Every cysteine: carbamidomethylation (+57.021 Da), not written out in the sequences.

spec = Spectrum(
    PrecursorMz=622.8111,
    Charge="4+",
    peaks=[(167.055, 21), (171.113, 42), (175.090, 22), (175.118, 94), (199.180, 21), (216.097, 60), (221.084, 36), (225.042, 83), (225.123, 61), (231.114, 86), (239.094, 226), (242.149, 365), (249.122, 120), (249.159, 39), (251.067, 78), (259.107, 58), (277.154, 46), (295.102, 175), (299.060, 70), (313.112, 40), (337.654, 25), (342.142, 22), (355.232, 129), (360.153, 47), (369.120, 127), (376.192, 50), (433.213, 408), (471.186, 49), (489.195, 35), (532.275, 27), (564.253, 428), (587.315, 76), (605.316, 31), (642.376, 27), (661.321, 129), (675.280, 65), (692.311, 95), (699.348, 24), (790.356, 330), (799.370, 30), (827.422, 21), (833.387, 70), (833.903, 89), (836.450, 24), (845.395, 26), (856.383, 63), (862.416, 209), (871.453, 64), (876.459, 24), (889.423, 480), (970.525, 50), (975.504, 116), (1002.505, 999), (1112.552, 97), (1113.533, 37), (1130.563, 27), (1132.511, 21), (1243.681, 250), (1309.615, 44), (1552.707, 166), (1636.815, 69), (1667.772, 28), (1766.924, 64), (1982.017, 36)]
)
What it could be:
- EFTESQLQEGKHVIGLQMGSNR (confidence 0.90)
PTMs: none
Formula: C105H170N32O36S
Theoretical neutral mass: 2487.2176 Da
Intensity explained: 29%
Bonds covered: 10 of 21
From protein: Transgelin (TAGLN, Q01995)
Position in protein: 162-183
Residues whose order the peaks leave open: E1-E4, S5-Q6, Q8-V13, G15-L16, S20-N21
Fragment matches: y1 at 175.118, y3 at 376.192, y4 at 433.213, y5 at 564.253, y6 at 692.311, y8 at 862.416, y9 at 975.504, y15^2 at 827.422, y16 at 1766.924, y18 at 1982.017, y6-17 at 675.280, y6-18^2 at 337.654, y8-17 at 845.395, y15-17 at 1636.815, b2-18 at 259.107, b3-18 at 360.153, b4-18 at 489.195, b15-17^2 at 833.903, a2 at 249.122

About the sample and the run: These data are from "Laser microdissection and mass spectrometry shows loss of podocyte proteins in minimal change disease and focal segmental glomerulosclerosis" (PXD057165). Species sampled: Homo sapiens. Experimental condition: material: kidney glomeruli (laser-microdissected, FFPE biopsy); clinical group: membranous nephropathy. enzyme=trypsin. Tandem mass spectra were obtained on Q Exactive.